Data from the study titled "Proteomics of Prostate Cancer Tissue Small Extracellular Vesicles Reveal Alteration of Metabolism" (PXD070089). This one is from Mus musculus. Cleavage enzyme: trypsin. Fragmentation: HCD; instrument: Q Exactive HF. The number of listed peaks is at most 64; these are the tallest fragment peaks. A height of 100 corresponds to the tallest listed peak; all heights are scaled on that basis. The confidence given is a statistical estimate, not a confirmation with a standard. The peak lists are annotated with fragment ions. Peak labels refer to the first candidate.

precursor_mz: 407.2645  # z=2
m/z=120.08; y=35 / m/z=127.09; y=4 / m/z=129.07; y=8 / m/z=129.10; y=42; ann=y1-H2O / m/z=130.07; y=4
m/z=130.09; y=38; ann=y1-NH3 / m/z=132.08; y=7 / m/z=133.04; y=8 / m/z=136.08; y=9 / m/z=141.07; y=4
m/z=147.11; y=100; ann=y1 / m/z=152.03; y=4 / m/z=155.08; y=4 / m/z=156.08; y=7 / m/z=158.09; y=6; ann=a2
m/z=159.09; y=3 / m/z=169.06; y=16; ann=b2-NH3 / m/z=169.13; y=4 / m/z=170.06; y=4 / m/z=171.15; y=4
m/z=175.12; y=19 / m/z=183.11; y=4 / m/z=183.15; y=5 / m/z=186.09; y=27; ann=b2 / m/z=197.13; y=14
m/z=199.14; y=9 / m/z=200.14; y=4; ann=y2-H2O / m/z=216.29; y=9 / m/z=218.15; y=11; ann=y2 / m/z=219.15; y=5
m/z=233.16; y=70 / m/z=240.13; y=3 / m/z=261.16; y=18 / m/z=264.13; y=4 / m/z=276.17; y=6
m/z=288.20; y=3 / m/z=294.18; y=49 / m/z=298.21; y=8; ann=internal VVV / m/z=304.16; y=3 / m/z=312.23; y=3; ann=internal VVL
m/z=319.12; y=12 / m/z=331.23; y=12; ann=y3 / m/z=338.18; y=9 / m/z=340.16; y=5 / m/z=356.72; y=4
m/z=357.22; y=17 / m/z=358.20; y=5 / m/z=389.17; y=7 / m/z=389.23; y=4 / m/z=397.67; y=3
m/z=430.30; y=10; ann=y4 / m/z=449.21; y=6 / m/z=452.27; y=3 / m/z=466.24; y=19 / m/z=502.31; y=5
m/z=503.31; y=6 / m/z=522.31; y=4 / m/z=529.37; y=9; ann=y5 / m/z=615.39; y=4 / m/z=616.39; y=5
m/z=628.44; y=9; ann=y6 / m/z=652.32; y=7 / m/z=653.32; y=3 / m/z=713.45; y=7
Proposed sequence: GQVVVLAK - 0.99
Modified residues: none; Elemental formula: C37H68N10O10; Calculated monoisotopic mass: 812.5120 Da; Bonds covered: 6 of 7; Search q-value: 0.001; Protein's organism: Mus musculus; Neutral mass: 812.514 Da